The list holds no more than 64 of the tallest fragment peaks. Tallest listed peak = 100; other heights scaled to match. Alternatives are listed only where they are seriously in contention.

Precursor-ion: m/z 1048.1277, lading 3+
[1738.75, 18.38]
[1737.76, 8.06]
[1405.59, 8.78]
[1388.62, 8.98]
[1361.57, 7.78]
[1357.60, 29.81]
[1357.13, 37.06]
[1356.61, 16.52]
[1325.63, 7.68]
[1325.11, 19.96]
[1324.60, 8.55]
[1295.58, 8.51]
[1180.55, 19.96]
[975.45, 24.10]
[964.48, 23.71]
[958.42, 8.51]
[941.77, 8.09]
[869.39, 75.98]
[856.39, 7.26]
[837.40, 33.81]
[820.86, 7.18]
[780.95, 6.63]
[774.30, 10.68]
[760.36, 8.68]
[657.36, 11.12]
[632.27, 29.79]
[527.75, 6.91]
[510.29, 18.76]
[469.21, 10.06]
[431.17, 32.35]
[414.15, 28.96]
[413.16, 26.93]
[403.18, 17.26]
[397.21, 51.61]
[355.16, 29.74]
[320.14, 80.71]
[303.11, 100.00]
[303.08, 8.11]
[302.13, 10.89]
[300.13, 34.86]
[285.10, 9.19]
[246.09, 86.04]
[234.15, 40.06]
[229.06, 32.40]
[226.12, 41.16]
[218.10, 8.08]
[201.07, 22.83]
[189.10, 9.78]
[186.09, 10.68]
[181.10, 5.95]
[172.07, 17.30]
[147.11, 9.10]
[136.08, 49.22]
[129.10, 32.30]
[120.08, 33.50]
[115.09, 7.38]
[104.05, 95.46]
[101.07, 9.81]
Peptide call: MNGQPQENYKNTPPTM(ox)DTDGSYFLYSK (confidence 0.98)
Modifications: oxidation on M16
Molecular formula: C136H200N34O48S2
Calculated mass: 3141.3696 Da
Share of listed intensity explained: 72%
Cleavages seen: 13 of 26
Order not shown by the fragments: M1-N2, P5-T12, P14-M16, T18-D19, G20-Y22
Fragment ions: 101.07: immonium Q, 104.05: immonium M, 120.08: immonium F, 129.10: y1-H2O+, 136.08: immonium Y, 147.11: y1+, 172.07: int NG, 186.09: int GQ, 218.10: a2+, 226.12: int QP, 229.06: b2-NH3+, 234.15: y2+, 246.09: b2+, 285.10: b3-H2O+, 300.13: int NGQ, 303.11: b3+, 355.16: int PQE, 397.21: y3+, 403.18: a4+, 413.16: b4-H2O+, 414.15: b4-NH3+, 431.17: b4+, 469.21: int PQEN, 510.29: y4+, 632.27: int PQENY, 657.36: y5+, 820.86: y14++, 869.39: y15++, 964.48: y8+, 1180.55: y10+, 1295.58: y11+, 1356.61: y23++, 1405.59: b12+, 1737.76: y15+

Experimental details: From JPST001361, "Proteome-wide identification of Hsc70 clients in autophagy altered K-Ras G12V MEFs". The sample material stems from Mus musculus. Sample details: strain: mouse embryonic fibroblasts, K-Ras G12V; material: cells; extract: Hsc70 co-immunoprecipitation. Proteins were cut into peptides with trypsin. Spectra were acquired on Q Exactive.